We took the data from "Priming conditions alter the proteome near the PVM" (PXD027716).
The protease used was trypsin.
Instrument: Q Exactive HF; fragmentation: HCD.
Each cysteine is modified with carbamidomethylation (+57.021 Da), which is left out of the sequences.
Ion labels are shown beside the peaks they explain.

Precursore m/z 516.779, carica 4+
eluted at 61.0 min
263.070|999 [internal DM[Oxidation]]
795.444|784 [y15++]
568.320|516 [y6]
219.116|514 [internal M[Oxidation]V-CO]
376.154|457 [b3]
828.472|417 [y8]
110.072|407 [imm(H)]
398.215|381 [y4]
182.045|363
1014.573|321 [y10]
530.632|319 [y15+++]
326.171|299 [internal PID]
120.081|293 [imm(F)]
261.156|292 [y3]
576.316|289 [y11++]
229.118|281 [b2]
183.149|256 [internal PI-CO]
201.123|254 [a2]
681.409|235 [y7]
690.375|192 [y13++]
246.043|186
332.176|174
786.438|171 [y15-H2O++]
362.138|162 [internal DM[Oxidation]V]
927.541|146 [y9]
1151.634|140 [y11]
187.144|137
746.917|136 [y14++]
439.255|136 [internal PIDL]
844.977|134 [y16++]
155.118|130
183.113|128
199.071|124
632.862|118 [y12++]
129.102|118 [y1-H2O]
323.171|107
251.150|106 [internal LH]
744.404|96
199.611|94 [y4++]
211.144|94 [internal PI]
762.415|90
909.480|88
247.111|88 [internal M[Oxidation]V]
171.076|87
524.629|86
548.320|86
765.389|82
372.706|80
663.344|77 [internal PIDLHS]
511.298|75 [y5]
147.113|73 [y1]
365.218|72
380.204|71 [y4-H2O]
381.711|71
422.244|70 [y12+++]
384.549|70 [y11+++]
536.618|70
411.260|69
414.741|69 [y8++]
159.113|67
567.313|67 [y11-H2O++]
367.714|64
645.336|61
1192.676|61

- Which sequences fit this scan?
  IDM[Oxidation]VPIDLHSVFLGIHGGK (high, 99%)

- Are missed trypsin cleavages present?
  None.

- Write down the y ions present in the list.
  y1, y3, y4, y5, y6, y7, y8, y9, y10, y11, y12, y13, y14, y15 and y16.

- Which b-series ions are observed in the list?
  b2 and b3.